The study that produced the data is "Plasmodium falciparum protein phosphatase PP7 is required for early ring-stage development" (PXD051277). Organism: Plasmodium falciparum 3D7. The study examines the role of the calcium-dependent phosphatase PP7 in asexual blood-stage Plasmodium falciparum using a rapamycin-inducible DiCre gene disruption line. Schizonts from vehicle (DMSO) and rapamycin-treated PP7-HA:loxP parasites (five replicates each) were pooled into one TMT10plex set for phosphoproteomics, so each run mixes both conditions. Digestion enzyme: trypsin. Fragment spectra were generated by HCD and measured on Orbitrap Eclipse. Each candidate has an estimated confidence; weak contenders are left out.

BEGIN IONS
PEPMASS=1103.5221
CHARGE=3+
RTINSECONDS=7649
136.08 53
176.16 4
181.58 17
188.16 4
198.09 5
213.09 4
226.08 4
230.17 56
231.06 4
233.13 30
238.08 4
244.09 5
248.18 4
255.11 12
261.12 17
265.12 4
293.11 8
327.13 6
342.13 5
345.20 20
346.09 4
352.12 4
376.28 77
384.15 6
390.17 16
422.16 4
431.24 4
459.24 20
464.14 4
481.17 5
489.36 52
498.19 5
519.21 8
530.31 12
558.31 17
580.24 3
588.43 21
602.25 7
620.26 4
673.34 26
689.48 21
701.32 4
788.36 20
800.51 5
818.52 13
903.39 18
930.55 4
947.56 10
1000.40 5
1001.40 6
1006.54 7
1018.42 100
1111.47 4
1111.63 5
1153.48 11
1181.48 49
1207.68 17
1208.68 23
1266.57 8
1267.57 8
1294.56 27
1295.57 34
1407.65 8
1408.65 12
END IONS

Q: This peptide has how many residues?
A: Number of residues: 24.

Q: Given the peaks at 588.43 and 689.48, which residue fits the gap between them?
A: The spacing of 101.05 matches threonine (T), whose residue mass is 101.05.

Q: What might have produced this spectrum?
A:
1. [TMT6plex]-DNVDDDDYLIVNGT[Phospho]NEPYEETVIK[TMT6plex], confident, 98%

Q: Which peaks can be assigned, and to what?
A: 136.08 imm. Y | 226.08 int. NE-H2O | 230.17 tag ion | 231.06 int. DD | 233.13 int. PY-CO | 244.09 int. NE | 261.12 int. PY | 265.12 int. YE-CO | 293.11 int. YE | 345.20 b1+ | 346.09 int. DDD | 376.28 y1+ | 390.17 int. EPY | 422.16 int. YEE | 431.24 a2+ | 459.24 b2+ | 489.36 y2+ | 519.21 int. EPYE | 530.31 a3+ | 558.31 b3+ | 588.43 y3+ | 620.26 int. PYEET | 673.34 b4+ | 689.48 y4+ | 788.36 b5+ | 800.51 y5-H2O+ | 818.52 y5+ | 903.39 b6+ | 947.56 y6+ | 1000.40 b7-H2O+ | 1018.42 b7+ | 1153.48 a8+ | 1181.48 b8+ | 1207.68 y8+ | 1208.68 y8+ isotope | 1266.57 a9+ | 1267.57 a9+ isotope | 1294.56 b9+ | 1295.57 b9+ isotope | 1407.65 b10+ | 1408.65 b10+ isotope

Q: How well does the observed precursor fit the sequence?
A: That is an error of +0.5 ppm, since the calculated m/z is 1103.5215.

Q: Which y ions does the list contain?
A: y1, y2, y3, y4, y5, y6 and y8.

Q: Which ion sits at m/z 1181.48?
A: What appears at m/z 1181.48 is b8+, namely the first 8 residues (DNVDDDDY), charge 1+.

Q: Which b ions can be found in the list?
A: b1, b2, b3, b4, b5, b6, b7, b8, b9 and b10.